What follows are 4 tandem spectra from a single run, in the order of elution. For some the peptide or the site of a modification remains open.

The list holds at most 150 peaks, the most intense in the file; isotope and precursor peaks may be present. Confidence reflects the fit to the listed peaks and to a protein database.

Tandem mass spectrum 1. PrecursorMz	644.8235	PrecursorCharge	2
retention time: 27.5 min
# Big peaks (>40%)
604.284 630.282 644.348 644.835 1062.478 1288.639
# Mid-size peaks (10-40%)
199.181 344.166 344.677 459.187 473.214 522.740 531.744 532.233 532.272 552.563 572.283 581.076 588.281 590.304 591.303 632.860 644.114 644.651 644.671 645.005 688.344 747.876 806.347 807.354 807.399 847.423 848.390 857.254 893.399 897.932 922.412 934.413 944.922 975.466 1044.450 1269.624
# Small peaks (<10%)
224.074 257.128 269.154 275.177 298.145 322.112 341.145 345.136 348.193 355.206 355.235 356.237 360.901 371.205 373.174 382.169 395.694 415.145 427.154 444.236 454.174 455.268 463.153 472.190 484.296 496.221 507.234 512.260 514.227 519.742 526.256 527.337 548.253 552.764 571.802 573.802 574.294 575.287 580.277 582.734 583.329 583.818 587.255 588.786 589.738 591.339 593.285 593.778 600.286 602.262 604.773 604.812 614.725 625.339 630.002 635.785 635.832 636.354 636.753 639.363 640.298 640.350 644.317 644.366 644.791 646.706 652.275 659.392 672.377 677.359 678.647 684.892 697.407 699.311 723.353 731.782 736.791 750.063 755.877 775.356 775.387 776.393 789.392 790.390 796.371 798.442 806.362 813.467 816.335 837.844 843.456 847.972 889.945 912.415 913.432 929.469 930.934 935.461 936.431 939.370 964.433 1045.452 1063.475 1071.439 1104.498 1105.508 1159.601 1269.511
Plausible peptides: unassigned
Precursor neutral mass: 1287.632 Da

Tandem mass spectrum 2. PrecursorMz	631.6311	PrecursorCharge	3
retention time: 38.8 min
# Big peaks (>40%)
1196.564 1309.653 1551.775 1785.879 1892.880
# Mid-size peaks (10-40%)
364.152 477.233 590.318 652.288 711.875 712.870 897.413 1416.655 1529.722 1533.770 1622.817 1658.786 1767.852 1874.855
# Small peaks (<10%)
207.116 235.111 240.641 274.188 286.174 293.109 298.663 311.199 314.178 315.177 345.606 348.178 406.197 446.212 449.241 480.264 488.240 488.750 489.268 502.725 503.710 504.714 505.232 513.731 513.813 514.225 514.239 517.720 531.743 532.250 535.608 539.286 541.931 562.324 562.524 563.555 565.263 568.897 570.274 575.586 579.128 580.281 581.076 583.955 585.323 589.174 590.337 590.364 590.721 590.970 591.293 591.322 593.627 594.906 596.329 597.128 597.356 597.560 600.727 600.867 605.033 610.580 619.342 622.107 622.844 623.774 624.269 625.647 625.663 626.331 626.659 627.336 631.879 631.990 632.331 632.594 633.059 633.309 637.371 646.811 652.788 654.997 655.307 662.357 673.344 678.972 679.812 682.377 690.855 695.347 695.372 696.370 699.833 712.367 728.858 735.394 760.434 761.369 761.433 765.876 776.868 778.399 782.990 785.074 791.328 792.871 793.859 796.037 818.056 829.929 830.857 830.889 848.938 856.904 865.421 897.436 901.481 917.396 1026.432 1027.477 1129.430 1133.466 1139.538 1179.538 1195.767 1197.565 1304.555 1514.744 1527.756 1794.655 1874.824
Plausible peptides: not identified
Precursor neutral mass: 1891.871 Da

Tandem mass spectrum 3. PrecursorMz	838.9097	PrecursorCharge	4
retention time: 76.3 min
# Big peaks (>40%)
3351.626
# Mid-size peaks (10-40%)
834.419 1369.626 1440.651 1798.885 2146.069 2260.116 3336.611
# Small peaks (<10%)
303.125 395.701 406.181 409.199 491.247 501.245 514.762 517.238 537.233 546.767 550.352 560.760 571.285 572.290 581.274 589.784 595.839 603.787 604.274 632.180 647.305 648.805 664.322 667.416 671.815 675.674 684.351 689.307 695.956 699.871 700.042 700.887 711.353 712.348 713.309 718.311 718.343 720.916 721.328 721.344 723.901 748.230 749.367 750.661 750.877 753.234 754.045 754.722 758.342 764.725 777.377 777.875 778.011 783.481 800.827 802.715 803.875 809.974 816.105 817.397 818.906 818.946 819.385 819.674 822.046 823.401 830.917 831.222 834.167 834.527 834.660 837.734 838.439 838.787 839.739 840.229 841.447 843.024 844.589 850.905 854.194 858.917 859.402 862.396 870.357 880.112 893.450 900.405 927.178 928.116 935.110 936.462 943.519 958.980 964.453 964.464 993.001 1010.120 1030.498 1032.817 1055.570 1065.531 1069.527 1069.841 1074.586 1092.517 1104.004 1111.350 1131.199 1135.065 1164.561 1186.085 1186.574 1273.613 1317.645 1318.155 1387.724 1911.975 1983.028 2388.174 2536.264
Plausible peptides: no confident match
Precursor neutral mass: 3351.610 Da

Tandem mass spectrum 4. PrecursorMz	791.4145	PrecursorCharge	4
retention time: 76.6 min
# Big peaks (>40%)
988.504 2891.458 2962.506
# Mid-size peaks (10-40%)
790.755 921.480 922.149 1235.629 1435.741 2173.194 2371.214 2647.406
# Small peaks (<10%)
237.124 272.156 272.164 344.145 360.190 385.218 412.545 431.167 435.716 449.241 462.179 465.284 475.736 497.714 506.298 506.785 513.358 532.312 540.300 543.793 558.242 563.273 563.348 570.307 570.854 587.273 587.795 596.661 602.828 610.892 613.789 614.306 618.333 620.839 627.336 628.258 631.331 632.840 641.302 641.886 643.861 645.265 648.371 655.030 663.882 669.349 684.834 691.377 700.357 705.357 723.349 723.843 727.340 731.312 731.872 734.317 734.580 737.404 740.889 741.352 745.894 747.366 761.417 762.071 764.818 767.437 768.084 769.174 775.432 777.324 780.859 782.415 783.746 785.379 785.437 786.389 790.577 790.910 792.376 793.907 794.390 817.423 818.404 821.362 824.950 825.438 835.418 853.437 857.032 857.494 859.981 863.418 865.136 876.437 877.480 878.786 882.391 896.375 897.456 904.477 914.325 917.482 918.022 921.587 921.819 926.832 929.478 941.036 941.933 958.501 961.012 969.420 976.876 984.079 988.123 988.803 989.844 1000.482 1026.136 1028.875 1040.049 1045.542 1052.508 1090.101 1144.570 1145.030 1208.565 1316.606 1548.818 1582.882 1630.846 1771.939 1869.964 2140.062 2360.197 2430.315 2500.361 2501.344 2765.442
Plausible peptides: unknown
Precursor neutral mass: 3161.629 Da
A peptide near this m/z would explain some peaks: SLAEDFAEQPIKDAVITVPAFFNQAERR/4 at m/z 791.41, with 1235.629 [y10], 1435.741 [y12], 1548.818 [y13], 2647.406 [y23], 2891.458 [y25], 2962.506 [y26]

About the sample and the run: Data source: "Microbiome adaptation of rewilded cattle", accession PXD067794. Sample organism: Bos taurus. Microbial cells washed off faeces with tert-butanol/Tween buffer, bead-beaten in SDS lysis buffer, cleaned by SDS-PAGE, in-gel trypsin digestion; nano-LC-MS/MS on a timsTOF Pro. Sample conditions: material: feces; setting: rewilded free-ranging herd, forest and coastal foraging; extract: microbial cell protein, in-gel tryptic digest. The protease here was trypsin. For these measurements the instrument was timsTOF Pro.